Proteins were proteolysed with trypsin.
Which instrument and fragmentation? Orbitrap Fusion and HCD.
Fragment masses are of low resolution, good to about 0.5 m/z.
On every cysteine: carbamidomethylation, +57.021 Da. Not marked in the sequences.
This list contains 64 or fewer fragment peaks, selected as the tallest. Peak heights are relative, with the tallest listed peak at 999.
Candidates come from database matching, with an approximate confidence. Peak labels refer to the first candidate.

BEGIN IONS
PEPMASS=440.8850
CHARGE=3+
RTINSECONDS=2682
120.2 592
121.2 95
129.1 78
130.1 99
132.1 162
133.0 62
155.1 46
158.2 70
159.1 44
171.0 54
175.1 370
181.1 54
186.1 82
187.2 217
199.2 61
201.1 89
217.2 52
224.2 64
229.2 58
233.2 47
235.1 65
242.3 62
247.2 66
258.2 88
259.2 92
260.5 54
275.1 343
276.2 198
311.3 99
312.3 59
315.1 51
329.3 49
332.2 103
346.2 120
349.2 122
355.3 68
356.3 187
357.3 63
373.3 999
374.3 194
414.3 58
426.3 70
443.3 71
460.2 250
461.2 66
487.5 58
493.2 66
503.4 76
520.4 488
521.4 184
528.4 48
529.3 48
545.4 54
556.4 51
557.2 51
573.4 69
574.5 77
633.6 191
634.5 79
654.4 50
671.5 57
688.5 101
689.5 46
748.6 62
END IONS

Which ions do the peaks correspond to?
y(1) +R = 175.1, y(2) +T = 276.2, y(3) +P = 373.3, y(3) 2+ = 187.2, y(4) +F = 520.4, y(5) +I = 633.6, b(2) +NC = 275.1, b(3) +G = 332.2, b(4) +Q = 460.2, b(5) +L = 573.4, y(1)-NH3 = 158.2, y(2)-H2O = 258.2, y(2)-NH3 = 259.2, y(3)-H2O = 355.3, y(3)-NH3 = 356.3, b(3)-NH3 = 315.1, a(2) = 247.2, immonium F = 120.2, y(3)-NH3 isotope = 357.3, y(3) isotope = 374.3, b(4) isotope = 461.2, y(4) isotope = 521.4, y(5) isotope = 634.5

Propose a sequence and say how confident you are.
NCGQLDIFPTR (99%)

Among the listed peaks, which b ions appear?
b2, b3, b4 and b5.